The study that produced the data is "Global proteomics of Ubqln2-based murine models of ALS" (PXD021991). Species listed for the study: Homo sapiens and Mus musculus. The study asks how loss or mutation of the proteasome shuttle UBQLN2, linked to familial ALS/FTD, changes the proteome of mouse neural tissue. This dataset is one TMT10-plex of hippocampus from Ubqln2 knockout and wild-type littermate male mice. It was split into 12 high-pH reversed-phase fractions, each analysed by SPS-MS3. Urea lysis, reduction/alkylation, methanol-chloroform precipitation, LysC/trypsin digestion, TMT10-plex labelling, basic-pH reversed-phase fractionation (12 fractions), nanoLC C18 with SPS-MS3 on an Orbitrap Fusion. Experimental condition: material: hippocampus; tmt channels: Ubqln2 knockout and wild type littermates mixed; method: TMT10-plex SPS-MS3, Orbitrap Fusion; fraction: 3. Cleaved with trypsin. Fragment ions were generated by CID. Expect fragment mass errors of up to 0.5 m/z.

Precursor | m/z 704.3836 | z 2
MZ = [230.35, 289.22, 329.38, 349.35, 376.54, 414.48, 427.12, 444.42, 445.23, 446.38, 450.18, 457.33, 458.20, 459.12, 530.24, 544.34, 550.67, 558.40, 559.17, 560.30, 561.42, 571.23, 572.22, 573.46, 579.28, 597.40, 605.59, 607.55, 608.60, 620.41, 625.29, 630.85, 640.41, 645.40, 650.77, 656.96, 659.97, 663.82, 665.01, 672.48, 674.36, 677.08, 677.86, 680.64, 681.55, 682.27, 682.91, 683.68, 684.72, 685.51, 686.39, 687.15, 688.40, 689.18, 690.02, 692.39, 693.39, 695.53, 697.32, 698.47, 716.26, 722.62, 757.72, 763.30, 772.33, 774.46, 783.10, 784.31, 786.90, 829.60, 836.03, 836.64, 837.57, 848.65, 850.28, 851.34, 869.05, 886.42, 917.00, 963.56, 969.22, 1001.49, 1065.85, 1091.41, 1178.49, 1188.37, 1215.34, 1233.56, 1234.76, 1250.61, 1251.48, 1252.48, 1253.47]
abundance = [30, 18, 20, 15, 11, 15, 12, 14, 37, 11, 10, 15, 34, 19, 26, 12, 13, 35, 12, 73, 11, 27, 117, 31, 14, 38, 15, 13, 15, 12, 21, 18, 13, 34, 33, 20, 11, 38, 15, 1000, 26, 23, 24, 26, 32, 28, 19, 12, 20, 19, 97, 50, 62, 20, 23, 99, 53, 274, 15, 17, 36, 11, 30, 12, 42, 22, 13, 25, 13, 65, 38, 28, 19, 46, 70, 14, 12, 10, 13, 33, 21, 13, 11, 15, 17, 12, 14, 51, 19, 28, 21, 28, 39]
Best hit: (tmt)-SQISALSSTER (confidence 99%)
Modified residues: a TMT 6/10/11-plex tag on the N-terminus
Molecular formula: C55[13C]4H103N16[15N]O22
Source protein: Macoilin (Maco1, Q7TQE6)
Location: 409-419
Taxon: Mus musculus
Order not shown by the fragments: S1-Q2, S7-E10
Fragment assignments: [(695.53, "precursor-18^2"), (692.39, "y6"), (829.60, "b6"), (688.40, "a5"), (693.39, "y6 M+1"), (1233.56, "b10"), (445.23, "b2"), (558.40, "b3"), (645.40, "b4"), (963.56, "y9"), (674.36, "y6-18"), (1234.76, "b10 M+1"), (446.38, "b2 M+1")]